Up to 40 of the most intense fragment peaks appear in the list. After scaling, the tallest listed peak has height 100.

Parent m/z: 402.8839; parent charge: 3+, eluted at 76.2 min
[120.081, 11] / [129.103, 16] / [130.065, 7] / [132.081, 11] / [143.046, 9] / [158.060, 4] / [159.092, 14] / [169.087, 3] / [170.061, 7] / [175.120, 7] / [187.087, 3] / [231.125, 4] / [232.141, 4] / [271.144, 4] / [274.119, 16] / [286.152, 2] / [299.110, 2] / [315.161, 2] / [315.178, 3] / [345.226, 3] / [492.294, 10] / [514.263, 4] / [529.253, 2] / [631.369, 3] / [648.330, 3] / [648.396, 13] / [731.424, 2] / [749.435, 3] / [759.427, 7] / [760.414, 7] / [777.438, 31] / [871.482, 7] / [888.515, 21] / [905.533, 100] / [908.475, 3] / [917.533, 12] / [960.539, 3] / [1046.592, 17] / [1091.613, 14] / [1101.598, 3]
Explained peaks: 175.120 = y(1) | 232.141 = y(2) | 345.226 = y(3) | 492.294 = y(4) | 648.396 = y(5) | 777.438 = y(6) | 905.533 = y(7) | 1091.613 = y(8) | 631.369 = y(5)-NH3 | 759.427 = y(6)-H2O | 760.414 = y(6)-NH3 | 888.515 = y(7)-NH3 | 274.119 = a(2) | 286.152 = internal ER | 120.081 = imm(F) | 159.092 = imm(W)
Interpretation: DWKERFLGR
Chance of being right: 99%
Next best: nothing close
Modifications: none | Calculated monoisotopic mass: 1205.6305 Da | Share of listed intensity explained: 66% | Bonds covered: 8 of 8 | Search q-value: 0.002 | Protein match: Transcription factor SOX-13 (SOX13, Q9UN79) | Protein's organism: Homo sapiens | Neutral mass: 1205.630 Da | Order not shown by the fragments: none

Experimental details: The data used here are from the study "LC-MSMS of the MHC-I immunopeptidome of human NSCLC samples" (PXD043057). The sample material stems from Homo sapiens. Sample details: material: lung tumor tissue; clinical group: non-small cell lung carcinoma; extract: MHC class I immunoprecipitation (W6/32), eluted peptides. Which protease was used? None; the peptides were measured undigested. The instrument was orbitrap.